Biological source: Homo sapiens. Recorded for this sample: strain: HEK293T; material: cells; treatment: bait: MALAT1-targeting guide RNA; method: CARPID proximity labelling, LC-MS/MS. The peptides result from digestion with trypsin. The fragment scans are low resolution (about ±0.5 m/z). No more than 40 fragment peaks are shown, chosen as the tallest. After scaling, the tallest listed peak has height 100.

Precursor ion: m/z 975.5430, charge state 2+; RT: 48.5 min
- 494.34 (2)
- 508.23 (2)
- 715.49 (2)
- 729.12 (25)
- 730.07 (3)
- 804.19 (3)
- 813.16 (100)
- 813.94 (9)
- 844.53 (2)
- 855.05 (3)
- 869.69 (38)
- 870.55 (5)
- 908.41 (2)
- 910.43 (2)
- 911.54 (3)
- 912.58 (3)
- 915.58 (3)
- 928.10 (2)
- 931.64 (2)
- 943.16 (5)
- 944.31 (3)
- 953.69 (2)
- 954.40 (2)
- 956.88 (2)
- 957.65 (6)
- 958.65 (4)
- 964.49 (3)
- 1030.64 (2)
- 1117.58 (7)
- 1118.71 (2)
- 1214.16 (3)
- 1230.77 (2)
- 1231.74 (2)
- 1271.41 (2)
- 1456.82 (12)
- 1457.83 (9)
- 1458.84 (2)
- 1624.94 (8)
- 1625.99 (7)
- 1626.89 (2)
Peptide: LVLPAPQ(deam)ISDAELQEVVK (0.95)
Mods: deamidation on Q7; Formula: C88H148N20O29; Calculated mass: 1949.0721 Da; Share of listed intensity explained: 75%; Cleavages seen: 9 of 17; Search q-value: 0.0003; Protein: Cell division cycle 5-like protein (CDC5L, Q99459); Location: 295-312; Observed mass: 1949.071 Da; Order taken from the database: L1-V2, P4-A5, P6-Q7, L13-K18
Matched peaks:
- 494.34: b5
- 715.49: y6
- 729.12: y13 2+
- 813.16: y15 2+
- 844.53: y7
- 869.69: y16 2+
- 915.58: y8
- 1030.64: y9
- 1117.58: y10
- 1118.71: y10 13C
- 1230.77: y11
- 1231.74: y11 13C
- 1456.82: y13
- 1457.83: y13 13C
- 1624.94: y15
- 1625.99: y15 13C